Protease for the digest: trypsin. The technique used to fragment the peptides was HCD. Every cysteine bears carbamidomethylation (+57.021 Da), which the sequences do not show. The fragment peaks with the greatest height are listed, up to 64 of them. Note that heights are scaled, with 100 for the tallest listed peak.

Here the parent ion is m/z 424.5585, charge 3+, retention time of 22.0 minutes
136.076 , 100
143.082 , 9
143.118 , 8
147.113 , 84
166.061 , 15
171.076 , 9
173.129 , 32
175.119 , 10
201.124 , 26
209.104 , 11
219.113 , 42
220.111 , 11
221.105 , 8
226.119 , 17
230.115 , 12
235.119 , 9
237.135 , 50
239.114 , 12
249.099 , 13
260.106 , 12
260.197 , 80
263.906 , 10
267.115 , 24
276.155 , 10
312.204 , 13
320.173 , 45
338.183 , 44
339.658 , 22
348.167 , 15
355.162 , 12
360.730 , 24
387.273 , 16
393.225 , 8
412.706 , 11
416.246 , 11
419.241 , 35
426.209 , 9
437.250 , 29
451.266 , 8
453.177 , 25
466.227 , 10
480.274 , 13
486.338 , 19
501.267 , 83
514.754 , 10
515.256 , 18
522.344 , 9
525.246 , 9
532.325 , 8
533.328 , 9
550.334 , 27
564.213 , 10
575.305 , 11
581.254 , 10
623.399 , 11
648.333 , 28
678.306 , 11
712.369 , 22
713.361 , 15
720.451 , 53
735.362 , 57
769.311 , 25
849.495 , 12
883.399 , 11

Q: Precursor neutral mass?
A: 1270.654 Da, obtained as 3 × (m/z − 1.00728).

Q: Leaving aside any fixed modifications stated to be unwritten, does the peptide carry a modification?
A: No modifications to list.

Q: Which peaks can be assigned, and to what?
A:
m/z 175.119: y1 +R
m/z 387.273: y3 +IV
m/z 486.338: y4 +V
m/z 623.399: y5 +H
m/z 312.204: y5²⁺
m/z 720.451: y6 +P
m/z 360.730: y6²⁺
m/z 849.495: y7 +E
m/z 416.246: y7-H2O²⁺
m/z 480.274: y8-H2O²⁺
m/z 267.115: a2
m/z 355.162: QEP internal
m/z 136.076: Imm-Y

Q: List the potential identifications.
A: YMQEPHVIVR 0.99

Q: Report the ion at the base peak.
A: m/z 136.076 is labelled Imm-Y, which refers to the immonium ion of tyrosine.